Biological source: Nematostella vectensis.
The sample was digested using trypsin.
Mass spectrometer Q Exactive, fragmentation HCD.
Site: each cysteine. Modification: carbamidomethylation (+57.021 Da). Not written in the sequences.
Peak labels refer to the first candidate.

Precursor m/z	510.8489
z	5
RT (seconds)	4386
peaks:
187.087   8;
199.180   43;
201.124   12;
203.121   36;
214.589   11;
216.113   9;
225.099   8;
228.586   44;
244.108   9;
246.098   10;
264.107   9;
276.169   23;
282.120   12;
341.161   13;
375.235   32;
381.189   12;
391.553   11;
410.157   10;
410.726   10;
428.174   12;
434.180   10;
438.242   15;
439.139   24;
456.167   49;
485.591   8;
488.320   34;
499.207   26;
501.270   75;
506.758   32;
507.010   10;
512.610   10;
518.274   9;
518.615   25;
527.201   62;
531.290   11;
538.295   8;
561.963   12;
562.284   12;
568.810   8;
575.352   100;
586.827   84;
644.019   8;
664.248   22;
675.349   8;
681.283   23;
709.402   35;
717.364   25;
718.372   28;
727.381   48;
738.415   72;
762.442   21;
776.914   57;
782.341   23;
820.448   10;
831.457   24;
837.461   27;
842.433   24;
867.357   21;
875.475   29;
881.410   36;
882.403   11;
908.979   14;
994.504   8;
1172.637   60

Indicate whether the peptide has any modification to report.
None to report.

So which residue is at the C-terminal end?
Arginine, symbol R.

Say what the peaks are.
276.17 y2 | 375.24 y3 | 488.32 y4 | 575.35 y5 | 738.42 y6 | 875.48 y7 | 438.24 y7^2 | 538.30 y9^2 | 1172.64 y10 | 586.83 y10^2 | 391.55 y10^3 | 727.38 y13^2 | 776.91 y14^2 | 518.27 y14^3 | 842.43 y15^2 | 561.96 y15^3 | 675.35 y18^3 | 456.17 b4 | 228.59 b4^2 | 527.20 b5 | 264.11 b5^2 | 681.28 b7 | 867.36 b8 | 434.18 b8^2 | 718.37 y13-H2O^2 | 428.17 a4 | 499.21 a5 | 201.12 SL internal | 216.11 GW-CO internal | 225.10 SH internal | 244.11 GW internal | 282.12 GSH internal | 341.16 PGW internal | 381.19 VGSH internal

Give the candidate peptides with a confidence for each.
CGTHAPGWMVGSHPSLHYSLVTR - firm

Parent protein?
UMOD/GP2/OIT3-like D8C domain-containing protein (NEMVEDRAFT_v1g239786, A7RPI5), residues 228 to 250; the same sequence is also encoded elsewhere (other genes: 1).

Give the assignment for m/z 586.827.
The peak at m/z 586.827 is the ion y10^2, which here means the last 10 residues (PSLHYSLVTR), charge 2+.

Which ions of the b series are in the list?
b4, b5, b7 and b8.

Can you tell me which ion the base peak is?
That peak, m/z 575.352, is y5: the last 5 residues (SLVTR), charge 1+.